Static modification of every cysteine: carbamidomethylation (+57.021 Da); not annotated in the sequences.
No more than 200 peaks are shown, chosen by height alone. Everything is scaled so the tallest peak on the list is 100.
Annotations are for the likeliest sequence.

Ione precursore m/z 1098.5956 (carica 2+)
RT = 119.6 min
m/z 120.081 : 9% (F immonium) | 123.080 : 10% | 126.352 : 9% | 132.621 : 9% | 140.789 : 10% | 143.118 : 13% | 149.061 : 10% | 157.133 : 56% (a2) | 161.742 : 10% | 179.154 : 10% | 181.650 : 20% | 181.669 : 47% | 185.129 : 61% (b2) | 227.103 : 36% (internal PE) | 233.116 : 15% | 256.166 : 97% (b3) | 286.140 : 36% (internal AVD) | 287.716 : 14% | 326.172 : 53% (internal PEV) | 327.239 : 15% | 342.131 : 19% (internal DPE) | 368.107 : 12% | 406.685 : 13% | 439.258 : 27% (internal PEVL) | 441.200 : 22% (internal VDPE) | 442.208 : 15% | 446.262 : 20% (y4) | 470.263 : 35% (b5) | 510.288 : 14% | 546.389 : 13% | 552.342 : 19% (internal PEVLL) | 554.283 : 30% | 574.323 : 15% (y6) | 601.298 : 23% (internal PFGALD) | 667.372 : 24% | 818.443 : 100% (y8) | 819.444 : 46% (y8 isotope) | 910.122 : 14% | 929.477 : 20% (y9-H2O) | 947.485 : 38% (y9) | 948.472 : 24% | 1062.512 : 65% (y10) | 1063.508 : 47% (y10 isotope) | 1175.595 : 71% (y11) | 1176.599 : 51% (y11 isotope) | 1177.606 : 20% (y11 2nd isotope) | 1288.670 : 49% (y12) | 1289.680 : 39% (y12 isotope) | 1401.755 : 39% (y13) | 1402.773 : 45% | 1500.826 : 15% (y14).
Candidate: ALAVDPEVLLLDEPFGALDAK
Probability correct: 99%
Modified residues: none | Elemental formula: C101H162N22O32 | Theoretical neutral mass: 2195.1726 Da | Intensity explained: 74% | Bonds covered: 12 of 20 | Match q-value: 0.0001 | From protein: Sulfate/thiosulfate import ATP-binding protein CysA (cysA, P9WQM1) | Measured neutral mass: 2195.177 Da

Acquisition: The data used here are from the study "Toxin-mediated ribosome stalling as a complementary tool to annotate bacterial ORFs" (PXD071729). Taxon: Mycobacterium tuberculosis H37Rv. The proteins underwent trypsin digestion. Run on Orbitrap Eclipse.